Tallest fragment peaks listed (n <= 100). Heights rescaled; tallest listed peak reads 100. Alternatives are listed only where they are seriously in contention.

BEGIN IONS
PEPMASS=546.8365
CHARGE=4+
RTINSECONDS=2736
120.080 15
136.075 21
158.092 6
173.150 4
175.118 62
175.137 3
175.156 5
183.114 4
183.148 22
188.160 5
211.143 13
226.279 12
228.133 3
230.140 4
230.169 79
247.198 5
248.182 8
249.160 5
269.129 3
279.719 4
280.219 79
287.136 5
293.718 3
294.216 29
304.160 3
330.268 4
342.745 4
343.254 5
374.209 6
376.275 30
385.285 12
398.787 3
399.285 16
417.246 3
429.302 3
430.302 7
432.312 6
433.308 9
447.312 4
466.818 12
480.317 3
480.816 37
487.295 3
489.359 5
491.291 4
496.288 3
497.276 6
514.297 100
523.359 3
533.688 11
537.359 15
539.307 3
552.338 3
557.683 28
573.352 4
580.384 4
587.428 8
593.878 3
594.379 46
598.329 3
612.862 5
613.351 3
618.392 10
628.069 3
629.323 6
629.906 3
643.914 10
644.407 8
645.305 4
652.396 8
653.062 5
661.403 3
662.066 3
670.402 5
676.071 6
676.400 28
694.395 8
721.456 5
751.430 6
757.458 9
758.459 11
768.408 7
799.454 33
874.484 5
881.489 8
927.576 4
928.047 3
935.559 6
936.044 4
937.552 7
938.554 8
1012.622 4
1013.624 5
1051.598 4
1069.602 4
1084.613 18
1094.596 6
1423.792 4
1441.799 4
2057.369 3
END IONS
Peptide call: [TMT6plex]-K[TMT6plex]PIYINVIRDPIER
Posterior probability: 0.99
Modified residues: a TMT 6/10/11-plex tag on the N-terminus and a TMT 6/10/11-plex tag on K1
Molecular formula: C95[13C]8H172N24[15N]2O25
Calculated mass: 2183.3196 Da
Protein: Heparan sulfate 2-O-sulfotransferase 1 (HS2ST1, Q7LGA3)
Residues: 156-169
Organism: Homo sapiens
Observed mass: 2183.317 Da
Assigned peaks: 175.118: y1, 304.160: y2, 417.246: y3, 514.297: y4, 629.323: y5, 799.454: y13++, 587.428: b1, 294.216: b1++, 342.745: b2++, 399.285: b3++, 480.816: b4++, 537.359: b5++, 594.379: b6++, 643.914: b7++, 557.683: b10+++, 158.092: y1-NH3, 287.136: y2-NH3, 496.288: y4-H2O, 497.276: y4-NH3, 881.489: y7-NH3, 1094.596: y9-NH3, 183.148: internal PI-CO, 211.143: internal PI, 228.133: internal IN, 374.209: internal PIY, 136.075: imm Y, 230.169: intact tag

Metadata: The analysed material came from Homo sapiens. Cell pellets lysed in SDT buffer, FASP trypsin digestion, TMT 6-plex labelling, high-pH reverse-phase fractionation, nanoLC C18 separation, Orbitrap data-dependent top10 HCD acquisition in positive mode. Sample details: strain: SaOS-2; material: osteosarcoma cells; tmt mix: MST4 overexpression and empty vector control, three replicates each. Cleaved with trypsin. Precursors were fragmented using HCD; instrument: Orbitrap Fusion.